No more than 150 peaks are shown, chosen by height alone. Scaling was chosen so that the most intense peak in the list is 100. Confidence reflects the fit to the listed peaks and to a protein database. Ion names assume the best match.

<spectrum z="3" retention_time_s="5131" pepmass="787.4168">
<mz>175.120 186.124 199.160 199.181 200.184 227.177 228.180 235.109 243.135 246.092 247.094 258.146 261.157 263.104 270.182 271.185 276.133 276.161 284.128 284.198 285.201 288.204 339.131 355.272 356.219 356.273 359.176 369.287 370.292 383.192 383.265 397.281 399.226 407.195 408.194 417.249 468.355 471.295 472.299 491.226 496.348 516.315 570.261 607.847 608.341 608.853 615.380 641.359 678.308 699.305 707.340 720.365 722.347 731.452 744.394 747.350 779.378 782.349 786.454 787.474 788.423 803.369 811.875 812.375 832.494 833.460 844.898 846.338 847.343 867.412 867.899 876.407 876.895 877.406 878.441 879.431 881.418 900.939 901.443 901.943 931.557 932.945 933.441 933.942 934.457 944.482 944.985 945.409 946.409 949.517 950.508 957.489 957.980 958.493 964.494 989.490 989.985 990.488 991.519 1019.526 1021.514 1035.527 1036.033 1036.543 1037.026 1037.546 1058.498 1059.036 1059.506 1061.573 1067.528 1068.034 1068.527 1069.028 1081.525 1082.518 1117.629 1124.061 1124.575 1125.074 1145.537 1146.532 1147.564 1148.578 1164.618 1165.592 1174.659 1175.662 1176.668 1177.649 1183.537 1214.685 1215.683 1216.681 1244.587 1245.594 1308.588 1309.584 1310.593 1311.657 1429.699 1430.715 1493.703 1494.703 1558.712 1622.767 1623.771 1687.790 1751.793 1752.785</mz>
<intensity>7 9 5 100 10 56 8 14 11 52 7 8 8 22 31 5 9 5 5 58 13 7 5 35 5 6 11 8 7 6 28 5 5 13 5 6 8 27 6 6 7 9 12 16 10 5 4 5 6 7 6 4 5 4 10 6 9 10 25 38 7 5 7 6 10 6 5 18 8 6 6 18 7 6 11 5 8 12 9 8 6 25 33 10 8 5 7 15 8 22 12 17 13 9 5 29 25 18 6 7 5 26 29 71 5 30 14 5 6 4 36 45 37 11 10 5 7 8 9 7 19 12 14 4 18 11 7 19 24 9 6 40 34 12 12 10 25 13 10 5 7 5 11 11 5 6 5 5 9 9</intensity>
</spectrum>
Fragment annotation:
199.181  a2
200.184  a2 13C
227.177  b2
228.180  b2 13C
258.146  y2-18
270.182  internal-LGV
271.185  internal-LGV 13C
276.161  y2
284.198  b3
285.201  b3 13C
355.272  a4
356.219  internal-IIE
356.273  a4 13C
383.265  b4
407.195  y3
468.355  a5
496.348  b5
570.261  y4
699.305  y5
747.350  y12^2
803.369  y13-17^2
811.875  y13^2
812.375  y13^2 13C
846.338  y6
847.343  y6 13C
867.899  y14-17^2
876.407  y14^2
900.939  y15-64^2
901.443  y15-64^2 13C
901.943  y15-64^2 13C2
932.945  y15^2
933.441  y15^2 13C
933.942  y15^2 13C2
945.409  y7
946.409  y7 13C
957.489  y16-64^2
989.490  y16^2
989.985  y16^2 13C
990.488  y16^2 13C2
1035.527  y18-64^2
1036.033  y18-64^2 13C
1036.543  y18-64^2 13C2
1058.498  y8
1059.036  y18-17^2
1059.506  y8 13C
1067.528  y18^2
1068.034  y18^2 13C
1068.527  y18^2 13C2
1069.028  y18^2 13C3
1081.525  y9-64
1124.061  y19^2
1145.537  y9
1146.532  y9 13C
1244.587  y10-64
1245.594  y10-64 13C
1308.588  y10
1309.584  y10 13C
1310.593  y10 13C2
1429.699  y12-64
1493.703  y12
1494.703  y12 13C
1622.767  y13
1623.771  y13 13C
1687.790  y14-64
1751.793  y14
1752.785  y14 13C
Peptide call: LLGVIIEEGKYSLVM[Oxidation]EYMEK
Probability correct: 0.99
PTMs: oxidation on M15 | Theoretical neutral mass: 2359.2055 Da | Precursor mass error: +9.8 ppm | Matched intensity: 57% | Organism: Homo sapiens

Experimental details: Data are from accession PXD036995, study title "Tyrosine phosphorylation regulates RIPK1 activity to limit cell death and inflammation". This sample is of Homo sapiens origin. The sample: strain: HEK293T; material: cells; genotype: overexpression of Flag-tagged human RIPK1; treatment: anti-Flag pull-down of Flag-RIPK1; extract: anti-Flag immunoprecipitate, in-gel tryptic digest. The enzyme used for digestion was trypsin. Acquired on Orbitrap Fusion with HCD.